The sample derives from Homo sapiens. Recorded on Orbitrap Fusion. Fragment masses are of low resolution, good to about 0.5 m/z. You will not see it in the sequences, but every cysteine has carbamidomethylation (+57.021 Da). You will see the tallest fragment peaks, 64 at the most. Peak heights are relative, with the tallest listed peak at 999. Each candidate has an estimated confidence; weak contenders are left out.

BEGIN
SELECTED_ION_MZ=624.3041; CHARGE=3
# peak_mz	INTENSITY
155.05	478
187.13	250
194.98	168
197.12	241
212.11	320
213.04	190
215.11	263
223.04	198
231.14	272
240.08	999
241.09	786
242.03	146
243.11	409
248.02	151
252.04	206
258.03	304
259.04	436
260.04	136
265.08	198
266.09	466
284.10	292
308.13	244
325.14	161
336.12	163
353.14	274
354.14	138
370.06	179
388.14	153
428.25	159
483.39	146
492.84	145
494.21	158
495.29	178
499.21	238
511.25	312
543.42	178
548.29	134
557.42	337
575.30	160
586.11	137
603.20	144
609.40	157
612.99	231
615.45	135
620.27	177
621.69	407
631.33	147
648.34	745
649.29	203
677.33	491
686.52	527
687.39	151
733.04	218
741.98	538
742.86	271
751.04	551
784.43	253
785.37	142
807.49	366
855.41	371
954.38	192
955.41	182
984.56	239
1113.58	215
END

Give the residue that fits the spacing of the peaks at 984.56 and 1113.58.
Here the gap is 129.02, a match for glutamate (E) with its residue mass of 129.04.

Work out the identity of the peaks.
155.05: y1; 240.08: b2-H2O; 258.03: b2; 266.09: y2-H2O; 284.10: y2; 353.14: b3-H2O; 428.25: y7²⁺; 492.84: y8²⁺; 494.21: y4-NH3; 511.25: y4; 557.42: y9²⁺; 603.20: b10-H2O²⁺; 621.69: y10²⁺; 648.34: y5; 649.29: y5 iso1; 686.52: y11²⁺; 751.04: y12²⁺; 784.43: y6; 785.37: y6 iso1; 807.49: y13²⁺; 855.41: y7; 984.56: y8; 1113.58: y9

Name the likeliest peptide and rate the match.
1. EQLEEEEEAK[Label:13C(6)15N(2)]HNLEK[Label:13C(6)15N(2)]	0.99

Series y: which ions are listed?
y1, y2, y4, y5, y6, y7, y8, y9, y10, y11, y12 and y13.

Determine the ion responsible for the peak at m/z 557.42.
The peak at m/z 557.42 comes from y9²⁺, that is, the last 9 residues (EEAKHNLEK), charge 2+.

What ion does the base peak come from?
The ion at m/z 240.08 is b2-H2O, corresponding to the first 2 residues (EQ), charge 1+ after loss of water.

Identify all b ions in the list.
b2.